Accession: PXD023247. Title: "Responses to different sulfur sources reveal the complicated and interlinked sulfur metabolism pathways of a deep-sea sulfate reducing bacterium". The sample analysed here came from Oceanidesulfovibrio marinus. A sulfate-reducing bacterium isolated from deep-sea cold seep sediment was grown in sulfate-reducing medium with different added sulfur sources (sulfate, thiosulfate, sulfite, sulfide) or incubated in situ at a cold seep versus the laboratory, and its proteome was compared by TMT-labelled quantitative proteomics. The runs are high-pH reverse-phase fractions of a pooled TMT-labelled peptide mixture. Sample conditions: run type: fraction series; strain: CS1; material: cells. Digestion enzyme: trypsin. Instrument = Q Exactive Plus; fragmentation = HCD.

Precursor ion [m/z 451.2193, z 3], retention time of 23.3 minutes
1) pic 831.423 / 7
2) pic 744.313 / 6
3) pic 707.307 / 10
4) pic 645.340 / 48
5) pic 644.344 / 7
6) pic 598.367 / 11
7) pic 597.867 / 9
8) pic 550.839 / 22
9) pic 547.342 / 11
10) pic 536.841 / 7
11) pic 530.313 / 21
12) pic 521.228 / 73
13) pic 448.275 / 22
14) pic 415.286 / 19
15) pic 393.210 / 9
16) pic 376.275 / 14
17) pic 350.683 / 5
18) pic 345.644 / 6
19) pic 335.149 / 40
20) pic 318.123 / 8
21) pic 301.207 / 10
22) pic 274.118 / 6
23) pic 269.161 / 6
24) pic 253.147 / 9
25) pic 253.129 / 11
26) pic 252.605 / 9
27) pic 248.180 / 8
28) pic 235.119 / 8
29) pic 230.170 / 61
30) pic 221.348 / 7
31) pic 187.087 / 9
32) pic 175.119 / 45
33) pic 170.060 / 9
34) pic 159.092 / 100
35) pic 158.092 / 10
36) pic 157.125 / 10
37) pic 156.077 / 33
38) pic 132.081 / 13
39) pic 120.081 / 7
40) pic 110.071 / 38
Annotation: 175.119 (y1), 335.149 (y2), 521.228 (y3), 707.307 (y4), 415.286 (b2), 530.313 (b3), 645.340 (b4), 831.423 (b5), 158.092 (y1-NH3), 318.123 (y2-NH3), 252.605 (y3-NH3^2+), 345.644 (y4-NH3^2+), 159.092 (Imm-W), 230.170 (whole tag)
Call: K(tmt)GDDWWC(cam)R (95%)
PTMs: a TMT 6/10/11-plex tag on K1 and carbamidomethylation on C7 | Calculated mass: 1350.6342 Da | Error: +1.4 ppm | Share of listed intensity explained: 60% | Protein match: Deoxyguanosinetriphosphate triphosphohydrolase (E8L03_12505, A0ABX6NGE6) | Organism: Oceanidesulfovibrio marinus